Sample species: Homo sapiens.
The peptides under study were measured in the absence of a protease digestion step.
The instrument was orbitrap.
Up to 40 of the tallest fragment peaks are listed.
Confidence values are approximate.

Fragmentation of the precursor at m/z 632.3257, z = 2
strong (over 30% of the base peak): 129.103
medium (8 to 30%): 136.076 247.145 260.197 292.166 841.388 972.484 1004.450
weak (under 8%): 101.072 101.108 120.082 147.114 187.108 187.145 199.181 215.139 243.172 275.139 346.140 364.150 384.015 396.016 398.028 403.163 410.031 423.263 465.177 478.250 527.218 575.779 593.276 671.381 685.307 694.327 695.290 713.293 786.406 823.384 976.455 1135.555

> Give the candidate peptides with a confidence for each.
KYWDTFYKI
Conf.: 99%

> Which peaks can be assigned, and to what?
| m/z | ion |
|---|---|
| 101.108 | a1 |
| 120.082 | imm. F |
| 136.076 | imm. Y |
| 243.172 | y2-NH3 |
| 260.197 | y2 |
| 275.139 | b2-NH3 |
| 292.166 | b2 |
| 346.140 | internal DTF-H2O |
| 364.150 | internal DTF |
| 403.163 | internal WDT |
| 423.263 | y3 |
| 465.177 | internal YWD |
| 478.250 | b3 |
| 527.218 | internal DTFY |
| 593.276 | b4 |
| 671.381 | y5 |
| 694.327 | b5 |
| 786.406 | y6 |
| 823.384 | b6-H2O |
| 841.388 | b6 |
| 972.484 | y7 |
| 976.455 | a7 |
| 1004.450 | b7 |
| 1135.555 | y8 |

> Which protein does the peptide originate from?
tRNA N(3)-cytidine methyltransferase METTL8, mitochondrial (METTL8, Q9H825), residues 87 to 95.

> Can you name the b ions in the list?
b2, b3, b4, b5, b6 and b7.

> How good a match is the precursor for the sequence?
+2.6 ppm, based on a calculated m/z of 632.3241.

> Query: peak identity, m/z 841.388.
m/z 841.388 is labelled b6, which refers to the first 6 residues (KYWDTF), charge 1+.